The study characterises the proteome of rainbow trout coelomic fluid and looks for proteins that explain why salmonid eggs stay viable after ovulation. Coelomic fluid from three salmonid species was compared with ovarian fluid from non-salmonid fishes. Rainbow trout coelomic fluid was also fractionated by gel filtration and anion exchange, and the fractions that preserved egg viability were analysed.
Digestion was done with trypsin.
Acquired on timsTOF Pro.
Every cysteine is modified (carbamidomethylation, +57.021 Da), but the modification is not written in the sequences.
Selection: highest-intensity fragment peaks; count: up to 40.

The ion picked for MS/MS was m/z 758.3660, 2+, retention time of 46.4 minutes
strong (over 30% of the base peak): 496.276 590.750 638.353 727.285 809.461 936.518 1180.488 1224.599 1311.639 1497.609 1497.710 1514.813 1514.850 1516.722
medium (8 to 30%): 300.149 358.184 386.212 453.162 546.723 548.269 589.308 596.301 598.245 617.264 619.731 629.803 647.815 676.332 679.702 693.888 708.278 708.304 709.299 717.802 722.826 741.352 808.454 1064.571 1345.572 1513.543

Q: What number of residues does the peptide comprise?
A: A total of 14 residues.

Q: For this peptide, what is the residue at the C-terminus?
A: The residue is lysine (K).

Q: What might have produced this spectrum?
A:
1) FGSCQQGLAATFTK (99%)

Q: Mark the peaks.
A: 496.276 (y4), 638.353 (y6), 647.815 (y12-17(2+)), 708.278 (b6), 808.454 (y8), 936.518 (y9), 1064.571 (y10), 1224.599 (y11), 1311.639 (y12)

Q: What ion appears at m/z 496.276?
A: m/z 496.276 = y4; the last 4 residues (TFTK), charge 1+.

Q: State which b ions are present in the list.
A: b6.

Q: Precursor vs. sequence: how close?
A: The m/z should be 758.3667 in theory, so the error is -0.9 ppm.

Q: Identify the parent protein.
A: Integrin alpha-6 isoform X1 (itga6a, A0A6P6KSG4, Carassius auratus), residues 183 to 196; it is shared, with other genes numbering 8.